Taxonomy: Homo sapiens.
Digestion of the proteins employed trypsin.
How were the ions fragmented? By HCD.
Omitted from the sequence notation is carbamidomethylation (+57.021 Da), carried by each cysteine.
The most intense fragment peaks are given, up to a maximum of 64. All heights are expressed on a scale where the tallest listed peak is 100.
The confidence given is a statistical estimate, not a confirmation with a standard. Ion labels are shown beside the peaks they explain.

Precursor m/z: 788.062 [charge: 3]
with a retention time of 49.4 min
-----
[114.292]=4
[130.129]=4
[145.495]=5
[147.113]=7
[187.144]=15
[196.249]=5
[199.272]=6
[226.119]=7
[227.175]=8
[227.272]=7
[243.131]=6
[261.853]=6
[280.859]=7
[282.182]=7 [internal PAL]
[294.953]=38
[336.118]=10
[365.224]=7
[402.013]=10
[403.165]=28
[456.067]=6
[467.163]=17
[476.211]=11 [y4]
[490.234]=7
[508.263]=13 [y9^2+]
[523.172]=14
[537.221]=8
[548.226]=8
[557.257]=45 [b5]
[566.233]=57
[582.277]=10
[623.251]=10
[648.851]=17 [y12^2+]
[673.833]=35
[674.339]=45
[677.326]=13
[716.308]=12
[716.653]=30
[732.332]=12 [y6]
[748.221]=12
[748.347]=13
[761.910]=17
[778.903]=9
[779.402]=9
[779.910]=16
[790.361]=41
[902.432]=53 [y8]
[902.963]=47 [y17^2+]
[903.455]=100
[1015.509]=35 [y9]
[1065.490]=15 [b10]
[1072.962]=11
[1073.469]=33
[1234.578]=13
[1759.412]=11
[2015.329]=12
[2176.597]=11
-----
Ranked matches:
1. EAQDLGPEPQPALLLGQQEGDR as its M+1 isotope	0.90
Formula: C100H161N29O37
Intensity explained: 25%
Bond coverage: 6 of 21
Protein match: Sphingomyelin phosphodiesterase 2 (SMPD2, O60906)
Neutral mass: 2361.164 Da (M+1 peak)
Stretches of unproven order: E1-L5, G6-Q10, P11-L13, L15-G16, E19-R22